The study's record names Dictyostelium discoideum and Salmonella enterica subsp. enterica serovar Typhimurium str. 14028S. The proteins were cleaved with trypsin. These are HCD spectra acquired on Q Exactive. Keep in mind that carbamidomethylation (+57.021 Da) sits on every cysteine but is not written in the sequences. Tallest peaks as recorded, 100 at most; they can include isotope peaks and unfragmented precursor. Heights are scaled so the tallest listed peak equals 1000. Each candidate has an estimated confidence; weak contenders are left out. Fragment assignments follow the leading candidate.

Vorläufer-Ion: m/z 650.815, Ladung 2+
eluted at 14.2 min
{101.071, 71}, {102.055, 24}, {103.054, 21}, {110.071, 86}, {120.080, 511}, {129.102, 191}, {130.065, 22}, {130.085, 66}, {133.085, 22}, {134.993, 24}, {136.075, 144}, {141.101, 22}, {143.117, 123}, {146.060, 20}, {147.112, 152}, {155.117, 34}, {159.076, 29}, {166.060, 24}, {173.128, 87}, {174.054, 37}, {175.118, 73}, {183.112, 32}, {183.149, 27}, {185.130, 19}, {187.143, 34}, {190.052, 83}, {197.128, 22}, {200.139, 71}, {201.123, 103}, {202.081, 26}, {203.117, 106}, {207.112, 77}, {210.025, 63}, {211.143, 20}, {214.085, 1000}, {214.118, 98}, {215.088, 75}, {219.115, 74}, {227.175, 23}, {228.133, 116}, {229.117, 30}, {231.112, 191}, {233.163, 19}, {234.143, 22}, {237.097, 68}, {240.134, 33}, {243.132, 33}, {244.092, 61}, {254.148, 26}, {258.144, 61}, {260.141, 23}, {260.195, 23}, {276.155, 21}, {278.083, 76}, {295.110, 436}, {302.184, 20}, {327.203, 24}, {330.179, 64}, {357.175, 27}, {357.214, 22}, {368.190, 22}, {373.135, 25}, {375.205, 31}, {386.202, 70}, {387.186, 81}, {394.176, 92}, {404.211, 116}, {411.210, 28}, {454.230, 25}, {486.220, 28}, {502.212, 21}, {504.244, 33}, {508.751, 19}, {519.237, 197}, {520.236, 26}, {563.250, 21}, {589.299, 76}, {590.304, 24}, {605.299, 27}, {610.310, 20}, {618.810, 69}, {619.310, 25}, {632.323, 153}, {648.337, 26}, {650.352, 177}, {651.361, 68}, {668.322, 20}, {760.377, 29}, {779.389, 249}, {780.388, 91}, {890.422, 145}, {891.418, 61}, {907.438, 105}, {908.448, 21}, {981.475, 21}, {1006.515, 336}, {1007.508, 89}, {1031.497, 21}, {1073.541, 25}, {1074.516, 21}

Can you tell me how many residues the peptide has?
Peptide length = 10 residues.

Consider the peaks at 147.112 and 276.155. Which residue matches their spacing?
Observed difference: 129.043. Matching residue: glutamate (E). Residue mass: 129.043.

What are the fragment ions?
y1 +K	147.11
y2 +E	276.16
y3 +Q	404.21
y4 +D	519.24
y5 +I	632.32
y6 +F	779.39
y7 +Q	907.44
y7 2+	454.23
y8 +V	1006.52
b2 +FM(+15.99)	295.11
b3 +V	394.18
y1-H2O	129.10
y1-NH3	130.09
y2-H2O	258.14
y3-H2O	386.20
y3-NH3	387.19
y4-NH3	502.21
y7-NH3	890.42
b2-CH4SO	231.11
b3-CH4SO	330.18
parent-CH4SO 2+	618.81
IDQ internal	357.18
DQE internal	373.14
IDQE internal	486.22
QFID internal	504.24
immonium Q	101.07
immonium E	102.06
immonium F	120.08
y4 iso1	520.24
parent-CH4SO 2+ iso1	619.31
y6 iso1	780.39
y7-NH3 iso1	891.42
y7 iso1	908.45

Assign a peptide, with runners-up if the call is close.
FM(+15.99)VQFIDQEK
Chance of being right: 0.99
Other contenders: nothing close

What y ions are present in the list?
y1, y2, y3, y4, y5, y6, y7 and y8.

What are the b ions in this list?
b2 and b3.

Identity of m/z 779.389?
What appears at m/z 779.389 is y6, namely the last 6 residues (FIDQEK), charge 1+.

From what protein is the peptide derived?
propionyl-CoA carboxylase (pccA, Q553S7, Dictyostelium discoideum), residues 561 to 570.